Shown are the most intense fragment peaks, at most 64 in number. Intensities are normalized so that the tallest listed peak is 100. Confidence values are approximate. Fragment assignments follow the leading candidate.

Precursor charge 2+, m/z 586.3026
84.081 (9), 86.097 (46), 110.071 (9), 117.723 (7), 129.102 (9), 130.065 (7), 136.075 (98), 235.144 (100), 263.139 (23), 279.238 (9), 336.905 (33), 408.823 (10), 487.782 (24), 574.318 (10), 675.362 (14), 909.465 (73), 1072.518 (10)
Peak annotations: y5 574.318 | y6 675.362 | y8 909.465 | y9 1072.518 | b2 263.139 | y1-H2O 129.102 | a2 235.144 | immonium K-NH3 84.081 | immonium L/I 86.097 | immonium Y 136.075
Sequence: VYSFTGQEIK
Confidence: fairly confident
Next best: nothing close
Elemental formula: C54H82N12O17
Calculated monoisotopic mass: 1170.5921 Da
Explained intensity: 80%
Backbone bonds with an ion: 4 of 9
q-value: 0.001
Protein's organism: Saccharomyces cerevisiae
Measured neutral mass: 1170.591 Da

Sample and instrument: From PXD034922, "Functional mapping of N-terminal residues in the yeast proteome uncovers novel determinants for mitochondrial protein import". Organism of origin: Saccharomyces cerevisiae. The study tests whether N-terminal acetyltransferases NatA, NatB and NatC bind translating ribosomes that make specific sets of proteins, especially mitochondrial precursors for NatC. Protein A-tagged catalytic subunits (Ard1p, Nat3p, Mak3p) were immunoprecipitated by selective translating ribosome affinity purification, with an untagged strain as control. Co-purified proteins were identified by label-free LC-MS/MS in two independent experiments. Sample details: strain: BY4741; material: cells; genotype: NAT3-protein A tagged; treatment: bait Nat3p (NatB); extract: IgG affinity purification of translating ribosomes (sel-TRAP). Enzymatic digestion was performed using trypsin. Setup: Q Exactive, HCD.